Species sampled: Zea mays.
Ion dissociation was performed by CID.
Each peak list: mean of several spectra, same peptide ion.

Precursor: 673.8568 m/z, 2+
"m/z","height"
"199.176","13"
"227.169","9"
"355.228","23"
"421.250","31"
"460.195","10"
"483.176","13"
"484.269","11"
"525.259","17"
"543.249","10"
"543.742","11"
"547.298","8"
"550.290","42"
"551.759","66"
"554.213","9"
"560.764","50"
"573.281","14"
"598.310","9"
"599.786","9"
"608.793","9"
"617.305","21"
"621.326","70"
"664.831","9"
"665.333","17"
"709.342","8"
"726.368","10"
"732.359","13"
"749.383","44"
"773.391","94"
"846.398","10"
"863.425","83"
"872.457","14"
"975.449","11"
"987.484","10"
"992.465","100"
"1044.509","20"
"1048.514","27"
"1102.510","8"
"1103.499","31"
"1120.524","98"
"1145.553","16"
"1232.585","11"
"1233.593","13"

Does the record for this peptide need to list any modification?
No reportable modification.

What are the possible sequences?
LIQENQAEFVR
Probability: 99%
Competing matches: none close

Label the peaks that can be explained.
  992.465 y8+
  1120.524 y9+
  863.425 y7+
  621.326 y5+
  551.759 y9-H2O++
  560.764 y9++
  749.383 y6+
  550.290 y4+
  1103.499 y9-NH3+
  421.250 y3+
  355.228 b3+
  617.305 y10++
  665.333 precursor-NH3++
  199.176 a2+
  1233.593 y10+
  732.359 y6-NH3+
  484.269 b4+
  846.398 y7-NH3+
  726.368 b6+
  608.793 y10-NH3++
  598.310 b5+
  227.169 b2+
  709.342 b6-NH3+
  1102.510 y9-H2O+

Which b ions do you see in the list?
b2, b3, b4, b5 and b6.

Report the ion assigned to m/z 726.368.
m/z 726.368 = b6+; the first 6 residues (LIQENQ), charge 1+.

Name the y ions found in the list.
y3, y4, y5, y6, y7, y8, y9 and y10.